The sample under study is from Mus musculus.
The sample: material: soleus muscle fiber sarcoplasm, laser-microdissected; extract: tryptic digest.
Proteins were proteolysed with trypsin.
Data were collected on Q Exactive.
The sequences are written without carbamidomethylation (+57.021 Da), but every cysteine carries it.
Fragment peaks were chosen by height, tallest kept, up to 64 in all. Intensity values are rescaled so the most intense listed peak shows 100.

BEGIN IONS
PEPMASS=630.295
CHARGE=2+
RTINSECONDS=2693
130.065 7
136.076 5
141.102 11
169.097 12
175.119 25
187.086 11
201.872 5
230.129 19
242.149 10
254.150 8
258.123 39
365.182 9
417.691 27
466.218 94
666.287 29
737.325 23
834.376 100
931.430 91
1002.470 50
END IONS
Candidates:
- AWAPPASSMADR, probability 99%
Chemical formula: C54H82N16O17S
Monoisotopic mass: 1258.5765 Da
Backbone bonds with an ion: 6 of 11
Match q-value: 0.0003
Protein's organism: Mus musculus
Neutral mass: 1258.575 Da
Annotated peaks: 141.102 -> int AP-CO | 169.097 -> int AP | 175.119 -> y1 | 230.129 -> a2 | 258.123 -> b2 | 417.691 -> y8^2 | 466.218 -> y9^2 | 666.287 -> y6 | 737.325 -> y7 | 834.376 -> y8 | 931.430 -> y9 | 1002.470 -> y10